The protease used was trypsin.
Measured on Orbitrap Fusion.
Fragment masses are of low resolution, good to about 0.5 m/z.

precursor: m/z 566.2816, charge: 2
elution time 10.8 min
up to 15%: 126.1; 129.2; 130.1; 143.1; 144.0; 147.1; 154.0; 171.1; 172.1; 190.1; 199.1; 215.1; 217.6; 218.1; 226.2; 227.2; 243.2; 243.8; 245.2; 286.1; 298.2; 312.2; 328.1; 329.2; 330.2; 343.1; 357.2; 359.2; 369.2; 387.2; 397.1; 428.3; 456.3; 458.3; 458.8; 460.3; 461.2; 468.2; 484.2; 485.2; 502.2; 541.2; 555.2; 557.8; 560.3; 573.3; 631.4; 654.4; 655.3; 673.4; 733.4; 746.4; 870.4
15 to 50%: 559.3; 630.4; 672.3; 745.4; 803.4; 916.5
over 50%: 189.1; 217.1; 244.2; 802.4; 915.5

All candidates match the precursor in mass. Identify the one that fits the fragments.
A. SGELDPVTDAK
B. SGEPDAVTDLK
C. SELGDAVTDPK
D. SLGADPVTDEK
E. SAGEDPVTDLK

C.

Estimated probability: 0.99
Fragment matches: {"y1": 147.1, "y2": 244.2, "y3": 359.2, "y4": 460.3, "y5": 559.3, "y6": 630.4, "y7": 745.4, "y8": 802.4, "y9": 915.5, "y9++": 458.3, "b2": 217.1, "b3": 330.2, "b4": 387.2, "b5": 502.2, "b6": 573.3, "b7": 672.3, "y1-H2O": 129.2, "y2-H2O": 226.2, "b2-H2O": 199.1, "b3-H2O": 312.2, "b4-H2O": 369.2, "b5-H2O": 484.2, "b6-H2O": 555.2, "b7-H2O": 654.4, "b9-H2O": 870.4, "a2": 189.1, "y4 isotope": 461.2, "y5 isotope": 560.3, "y6 isotope": 631.4, "b7 isotope": 673.4, "y7 isotope": 746.4, "y8 isotope": 803.4, "y9 isotope": 916.5}